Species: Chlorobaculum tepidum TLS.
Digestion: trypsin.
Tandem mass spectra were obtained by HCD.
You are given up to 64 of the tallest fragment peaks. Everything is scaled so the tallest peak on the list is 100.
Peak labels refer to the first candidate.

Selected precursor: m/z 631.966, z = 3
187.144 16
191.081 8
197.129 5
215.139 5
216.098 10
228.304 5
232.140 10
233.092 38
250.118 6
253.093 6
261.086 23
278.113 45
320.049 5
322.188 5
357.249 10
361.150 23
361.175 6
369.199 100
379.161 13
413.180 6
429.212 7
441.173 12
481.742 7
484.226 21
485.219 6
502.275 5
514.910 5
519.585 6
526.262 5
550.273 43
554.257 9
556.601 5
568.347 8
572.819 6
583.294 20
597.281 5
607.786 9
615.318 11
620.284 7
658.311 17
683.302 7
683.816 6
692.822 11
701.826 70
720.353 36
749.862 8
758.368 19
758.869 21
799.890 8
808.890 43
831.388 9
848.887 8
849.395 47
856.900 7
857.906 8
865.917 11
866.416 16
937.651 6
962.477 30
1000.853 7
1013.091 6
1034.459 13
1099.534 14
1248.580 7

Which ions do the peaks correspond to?
232.14 -> y_2 +GR | 369.20 -> y_3 +H | 484.23 -> y_4 +D | 583.29 -> y_5 +V | 720.35 -> y_6 +H | 849.40 -> y_7 +E | 962.48 -> y_8 +L | 481.74 -> y_8^2 | 1099.53 -> y_9 +H | 550.27 -> y_9^2 | 607.79 -> y_10^2 +D | 658.31 -> y_11^2 +T | 701.83 -> y_12^2 +S | 758.37 -> y_13^2 +L | 808.89 -> y_14^2 +T | 865.92 -> y_15^2 +N | 278.11 -> b_2 +YN | 379.16 -> b_3 +T | 831.39 -> y_7-H2O | 692.82 -> y_12-H2O^2 | 799.89 -> y_14-H2O^2 | 856.90 -> y_15-H2O^2 | 261.09 -> b_2-NH3 | 361.15 -> b_3-H2O | 250.12 -> a_2 | 187.14 -> internal TL-CO | 197.13 -> internal TL-H2O | 215.14 -> internal TL | 216.10 -> internal NT | 253.09 -> internal DH | 441.17 -> internal STDH | 758.87 -> y_13^2 M+1 | 866.42 -> y_15^2 M+1

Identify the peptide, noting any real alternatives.
YNTLSTDHLEHVDHGR
Probability correct: 99%
Competing matches: -

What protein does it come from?
Hydrolase, haloacid dehalogenase-like family (CT1315, Q8KCU5), residues 429 to 444.

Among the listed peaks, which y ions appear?
y2, y3, y4, y5, y6, y7, y8, y9, y10, y11, y12, y13, y14 and y15.

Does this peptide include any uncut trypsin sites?
There are none.